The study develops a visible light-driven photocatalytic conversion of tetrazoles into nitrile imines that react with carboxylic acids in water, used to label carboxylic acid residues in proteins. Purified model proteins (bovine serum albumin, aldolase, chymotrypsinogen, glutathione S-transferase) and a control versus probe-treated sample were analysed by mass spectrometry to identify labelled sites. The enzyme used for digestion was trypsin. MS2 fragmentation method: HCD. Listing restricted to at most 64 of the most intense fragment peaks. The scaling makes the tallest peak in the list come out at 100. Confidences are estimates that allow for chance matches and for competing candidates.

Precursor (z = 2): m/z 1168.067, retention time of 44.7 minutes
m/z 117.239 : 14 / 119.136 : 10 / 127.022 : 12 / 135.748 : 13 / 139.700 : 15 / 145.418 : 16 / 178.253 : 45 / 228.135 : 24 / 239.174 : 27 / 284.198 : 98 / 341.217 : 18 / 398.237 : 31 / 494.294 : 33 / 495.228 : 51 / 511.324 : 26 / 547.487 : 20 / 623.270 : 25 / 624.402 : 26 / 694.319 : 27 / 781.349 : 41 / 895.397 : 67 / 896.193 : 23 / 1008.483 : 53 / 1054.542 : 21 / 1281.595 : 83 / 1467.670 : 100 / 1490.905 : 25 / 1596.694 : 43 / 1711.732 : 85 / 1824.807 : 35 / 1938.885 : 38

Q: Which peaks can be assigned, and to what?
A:
y_4	495.23
y_5	623.27
y_6	694.32
y_7	781.35
y_8	895.40
y_9	1008.48
y_11	1281.60
y_13	1467.67
y_14	1596.69
y_15	1711.73
y_16	1824.81
y_17	1938.89
b_3	284.20
b_5	511.32
b_6	624.40
b_10	1054.54
b_5-NH3	494.29
int(IN)	228.14
int(IIN)	341.22

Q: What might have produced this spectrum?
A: GIIINLDEGELC[Carbamidomethyl]LNSAQC[Carbamidomethyl]TSK (confident, 99%)

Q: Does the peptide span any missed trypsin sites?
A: Missed cleavages: none.

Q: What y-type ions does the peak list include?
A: y4, y5, y6, y7, y8, y9, y11, y13, y14, y15, y16 and y17.

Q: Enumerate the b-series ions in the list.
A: b3, b5, b6 and b10.

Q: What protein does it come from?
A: Colipase (CLPS, A0JNQ7, Bos taurus), residues 23 to 43.